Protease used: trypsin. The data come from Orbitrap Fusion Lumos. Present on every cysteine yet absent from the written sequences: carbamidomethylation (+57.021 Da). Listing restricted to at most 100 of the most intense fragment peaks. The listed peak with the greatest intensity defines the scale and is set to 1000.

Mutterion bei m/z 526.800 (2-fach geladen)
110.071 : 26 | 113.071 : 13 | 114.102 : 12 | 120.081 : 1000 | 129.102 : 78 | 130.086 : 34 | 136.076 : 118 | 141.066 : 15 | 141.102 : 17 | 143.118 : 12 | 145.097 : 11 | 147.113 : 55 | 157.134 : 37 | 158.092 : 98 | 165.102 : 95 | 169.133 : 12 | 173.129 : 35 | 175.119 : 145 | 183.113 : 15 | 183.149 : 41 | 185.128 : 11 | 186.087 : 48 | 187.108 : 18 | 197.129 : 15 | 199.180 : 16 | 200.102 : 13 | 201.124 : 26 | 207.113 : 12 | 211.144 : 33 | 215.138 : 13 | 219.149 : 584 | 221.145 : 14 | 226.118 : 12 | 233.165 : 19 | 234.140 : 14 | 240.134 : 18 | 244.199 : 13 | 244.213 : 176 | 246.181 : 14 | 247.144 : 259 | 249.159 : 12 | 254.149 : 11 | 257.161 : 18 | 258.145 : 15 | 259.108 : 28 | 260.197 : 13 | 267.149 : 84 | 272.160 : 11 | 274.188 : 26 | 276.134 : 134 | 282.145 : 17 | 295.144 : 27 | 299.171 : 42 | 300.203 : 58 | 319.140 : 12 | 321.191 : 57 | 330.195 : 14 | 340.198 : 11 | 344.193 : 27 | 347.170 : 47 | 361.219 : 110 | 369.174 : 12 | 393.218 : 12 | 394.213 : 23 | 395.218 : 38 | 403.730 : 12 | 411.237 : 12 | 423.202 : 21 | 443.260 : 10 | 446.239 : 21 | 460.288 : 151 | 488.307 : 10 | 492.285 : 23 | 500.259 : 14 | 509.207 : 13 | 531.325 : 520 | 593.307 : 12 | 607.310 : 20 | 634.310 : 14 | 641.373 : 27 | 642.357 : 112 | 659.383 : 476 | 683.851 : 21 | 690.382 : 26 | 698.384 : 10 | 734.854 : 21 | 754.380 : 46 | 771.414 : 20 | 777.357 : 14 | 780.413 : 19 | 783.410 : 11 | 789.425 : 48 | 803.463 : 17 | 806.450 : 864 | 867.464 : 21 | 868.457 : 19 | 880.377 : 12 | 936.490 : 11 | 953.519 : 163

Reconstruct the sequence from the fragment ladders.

From precursor m/z 526.800 and charge 2+, the neutral mass comes to 1051.585 Da.

y ions: C-terminus first, starting mass water plus a proton (19.018):
y1 175.119: +156.101 = R
y2 274.188: +99.069 = V
y3 361.219: +87.031 = S
y4 460.288: +99.069 = V
y5 531.325: +71.037 = A
y6 659.383: +128.058 = Q
y7 806.450: +147.067 = F
y8 953.519: +147.069 = F
MH+ exceeds the last y ion by 99.07, corresponding to V

From a start of one proton (1.007), the b ions read from the N-terminal end:
b2 247.144: +246.137 = a gap, perhaps F + V
b3 394.213: +147.069 = F
b5 593.307: +199.094 = a gap, perhaps A + Q

For the matched peptide, VFFQAVSVR, the calculated mass is 1051.581 Da.

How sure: 99%
Assignments:
imm. F: 120.081
y1-NH3: 158.092
y1: 175.119
int(VS): 187.108
int(QA): 200.102
a2: 219.149
int(AVS-H2O): 240.134
b2: 247.144
y2-NH3: 257.161
int(AVS): 258.145
int(FF-CO): 267.149
y2: 274.188
int(FQ): 276.134
int(FF): 295.144
y6-H2O^2+: 321.191
y6^2+: 330.195
y3-NH3: 344.193
int(FQA): 347.170
y3: 361.219
b3: 394.213
y7-NH3^2+: 395.218
y7^2+: 403.730
int(FFQ): 423.202
y4-NH3: 443.260
y4: 460.288
y5: 531.325
b5: 593.307
y6-H2O: 641.373
y6-NH3: 642.357
y6: 659.383
y7-NH3: 789.425
y7: 806.450
y8-NH3: 936.490
y8: 953.519
Likely also present: NALFDVM[Oxidation]VK (2+, m/z 526.78): y1 147.113, b2 186.087, y2 246.181, b3 299.171, y3 393.218, b4 446.239, y4 492.285, y5 607.310, y6 754.380, y7 867.464